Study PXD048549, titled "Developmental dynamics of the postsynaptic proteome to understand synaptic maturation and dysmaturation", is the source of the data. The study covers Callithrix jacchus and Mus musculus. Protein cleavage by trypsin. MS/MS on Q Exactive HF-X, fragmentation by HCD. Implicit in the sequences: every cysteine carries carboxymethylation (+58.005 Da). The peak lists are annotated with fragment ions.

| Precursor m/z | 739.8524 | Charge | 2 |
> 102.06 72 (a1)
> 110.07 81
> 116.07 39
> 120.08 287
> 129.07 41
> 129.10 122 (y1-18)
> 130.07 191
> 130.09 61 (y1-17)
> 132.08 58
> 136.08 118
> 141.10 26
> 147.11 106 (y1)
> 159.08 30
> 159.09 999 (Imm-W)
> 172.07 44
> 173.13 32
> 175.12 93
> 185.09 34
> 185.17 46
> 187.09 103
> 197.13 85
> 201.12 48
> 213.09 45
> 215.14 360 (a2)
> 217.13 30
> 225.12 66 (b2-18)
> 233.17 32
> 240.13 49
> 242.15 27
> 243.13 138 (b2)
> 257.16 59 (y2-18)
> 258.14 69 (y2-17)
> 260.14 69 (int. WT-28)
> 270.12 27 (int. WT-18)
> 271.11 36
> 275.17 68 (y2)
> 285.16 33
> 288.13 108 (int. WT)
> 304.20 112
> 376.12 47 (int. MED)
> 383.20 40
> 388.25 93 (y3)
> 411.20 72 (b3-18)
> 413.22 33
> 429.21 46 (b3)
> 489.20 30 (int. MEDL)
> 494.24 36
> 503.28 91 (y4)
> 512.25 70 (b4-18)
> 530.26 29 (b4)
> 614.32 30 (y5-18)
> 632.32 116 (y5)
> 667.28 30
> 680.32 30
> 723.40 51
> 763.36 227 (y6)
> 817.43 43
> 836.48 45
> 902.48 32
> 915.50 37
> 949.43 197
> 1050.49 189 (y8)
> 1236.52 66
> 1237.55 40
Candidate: ELWTWMEDLQK
ID confidence: 0.99
Close rivals: none found
Share of listed intensity explained: 58%
Neutral mass: 1477.690 Da
Residues whose order the peaks leave open: E1-L2